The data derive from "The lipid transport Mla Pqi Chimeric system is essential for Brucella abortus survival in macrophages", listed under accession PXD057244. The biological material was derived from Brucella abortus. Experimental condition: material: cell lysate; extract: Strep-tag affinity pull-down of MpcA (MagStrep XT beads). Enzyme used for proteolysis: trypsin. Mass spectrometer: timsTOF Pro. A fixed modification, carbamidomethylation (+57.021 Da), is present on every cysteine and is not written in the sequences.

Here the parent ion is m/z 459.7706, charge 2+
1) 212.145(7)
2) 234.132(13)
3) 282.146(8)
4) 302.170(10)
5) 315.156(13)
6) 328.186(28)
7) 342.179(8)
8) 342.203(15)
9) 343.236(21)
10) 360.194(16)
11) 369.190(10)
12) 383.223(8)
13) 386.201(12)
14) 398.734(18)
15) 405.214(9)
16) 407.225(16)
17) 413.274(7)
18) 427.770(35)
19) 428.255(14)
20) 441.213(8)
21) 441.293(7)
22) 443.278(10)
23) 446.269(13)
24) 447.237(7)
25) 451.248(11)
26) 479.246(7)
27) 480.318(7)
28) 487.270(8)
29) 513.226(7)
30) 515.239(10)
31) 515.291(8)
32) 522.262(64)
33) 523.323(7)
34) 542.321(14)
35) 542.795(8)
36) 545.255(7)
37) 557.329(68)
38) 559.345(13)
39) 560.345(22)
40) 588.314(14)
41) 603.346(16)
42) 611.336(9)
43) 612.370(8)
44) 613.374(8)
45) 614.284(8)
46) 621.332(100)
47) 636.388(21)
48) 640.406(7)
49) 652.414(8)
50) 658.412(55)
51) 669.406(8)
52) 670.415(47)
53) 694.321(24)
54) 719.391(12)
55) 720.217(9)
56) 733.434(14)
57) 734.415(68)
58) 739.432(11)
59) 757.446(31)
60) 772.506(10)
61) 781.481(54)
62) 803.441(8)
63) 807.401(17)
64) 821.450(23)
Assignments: y5 = 559.345, y6 = 658.412, b3 = 360.194, y4-H2O = 428.255, y5-NH3 = 542.321, y6-H2O = 640.406, parent-CH4SO++ = 427.770
Top candidate: M[Oxidation]LVIDLAK (prob. 0.90)
Theoretical neutral mass: 917.5256 Da
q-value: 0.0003
Protein match: Peptide deformylase (def-2, Q576S9)
Location: 70-77
Organism: Brucella abortus
Residues the ladder does not order: M1-L2, I4-K8